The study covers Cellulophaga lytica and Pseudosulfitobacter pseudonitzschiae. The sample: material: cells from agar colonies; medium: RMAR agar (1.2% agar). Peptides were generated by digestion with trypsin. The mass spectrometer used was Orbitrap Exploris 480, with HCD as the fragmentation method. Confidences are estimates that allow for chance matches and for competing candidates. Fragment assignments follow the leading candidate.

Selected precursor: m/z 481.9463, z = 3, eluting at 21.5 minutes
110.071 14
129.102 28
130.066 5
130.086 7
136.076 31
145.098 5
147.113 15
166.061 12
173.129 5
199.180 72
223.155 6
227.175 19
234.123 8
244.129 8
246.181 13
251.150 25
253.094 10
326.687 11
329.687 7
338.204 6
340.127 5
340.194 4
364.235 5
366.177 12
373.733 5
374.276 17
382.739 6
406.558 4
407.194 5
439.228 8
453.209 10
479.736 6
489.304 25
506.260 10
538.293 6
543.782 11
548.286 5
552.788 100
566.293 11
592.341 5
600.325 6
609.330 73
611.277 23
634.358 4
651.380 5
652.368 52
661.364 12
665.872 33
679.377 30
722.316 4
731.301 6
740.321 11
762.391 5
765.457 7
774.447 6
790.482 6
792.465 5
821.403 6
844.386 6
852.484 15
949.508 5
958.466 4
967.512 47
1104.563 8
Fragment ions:
ion	m/z
y9++	552.788
y10++	609.330
a2+	199.180
y5+	652.368
y8+	967.512
y11++	665.872
Imm-Y	136.076
b6+	679.377
y1-H2O+	129.102
y4+	489.304
internal IH	251.150
b2+	227.175
y3+	374.276
y7+	852.484
y1+	147.113
Imm-H	110.071
y2+	246.181
b6-H2O+	661.364
internal IHD	366.177
y9-H2O++	543.782
y5++	326.687
internal YDKV	506.260
internal HD	253.094
internal IHDS	453.209
y9+	1104.563
internal DK	244.129
y1-NH3+	130.086
y6+	765.457
internal IH-CO	223.155
b7-H2O+	774.447
y10-H2O++	600.325
internal YDK	407.194
b7+	792.465
b5+	592.341
internal IIH	364.235
a6+	651.380
internal HDS	340.127
y8-H2O+	949.508
y5-H2O+	634.358
y10+++	406.558
b6++	340.194
First choice: LIIHDSIYDKVK
Probability correct: 0.99
Could also be: none
Precursor mass error: +2.6 ppm; Backbone bonds with an ion: 11 of 11